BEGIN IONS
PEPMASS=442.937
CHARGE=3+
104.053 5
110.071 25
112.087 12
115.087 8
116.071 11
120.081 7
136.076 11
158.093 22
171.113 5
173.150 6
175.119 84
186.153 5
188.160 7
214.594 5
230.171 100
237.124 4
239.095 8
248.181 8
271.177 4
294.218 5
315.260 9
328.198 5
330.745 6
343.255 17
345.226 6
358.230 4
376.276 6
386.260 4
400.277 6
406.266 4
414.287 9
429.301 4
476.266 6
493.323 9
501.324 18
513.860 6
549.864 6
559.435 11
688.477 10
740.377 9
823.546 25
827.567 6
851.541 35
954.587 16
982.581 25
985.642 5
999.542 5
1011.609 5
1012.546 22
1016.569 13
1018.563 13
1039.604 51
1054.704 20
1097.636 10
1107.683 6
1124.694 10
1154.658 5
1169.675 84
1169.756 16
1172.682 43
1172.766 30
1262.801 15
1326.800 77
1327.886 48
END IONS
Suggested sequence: (tmt)-K(tmt)TYMGLR, very high
Mods: a TMT 6/10/11-plex tag on the N-terminus and a TMT 6/10/11-plex tag on K1
Calculated monoisotopic mass: 1325.7895 Da
Share of listed intensity explained: 48%
Cleavages seen: 6 of 6
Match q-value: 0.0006
Protein's organism: Homo sapiens
Measured neutral mass: 1325.789 Da
Residues whose order the peaks leave open: none
Fragment ions: 175.12 -> y1, 345.23 -> y3, 476.27 -> y4, 740.38 -> y6, 294.22 -> b1^2, 688.48 -> b2, 851.54 -> b3, 982.58 -> b4, 1039.60 -> b5, 158.09 -> y1-17, 271.18 -> y2-17, 328.20 -> y3-17, 559.44 -> a1, 823.55 -> a3, 954.59 -> a4, 1011.61 -> a5, 1326.80 -> precursor, 104.05 -> immonium M, 112.09 -> immonium R-17, 136.08 -> immonium Y, 230.17 -> intact tag

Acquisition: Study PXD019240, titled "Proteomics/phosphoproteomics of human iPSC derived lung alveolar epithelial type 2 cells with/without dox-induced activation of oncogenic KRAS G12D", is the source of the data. Organism(s): Homo sapiens. Conditions of this sample: strain: iPSC line with NKX2-1 GFP and SFTPC tdTomato reporters; material: iPSC-derived alveolar epithelial type 2 cells; genotype: doxycycline-inducible KRAS G12D in AAVS1; extract: whole proteome; tmt mix: doxycycline vs vehicle. Protease for the digest: trypsin. Acquired on Q Exactive HF-X. Fragment m/z values are singly charged equivalents where a charge could be assigned, and as recorded otherwise.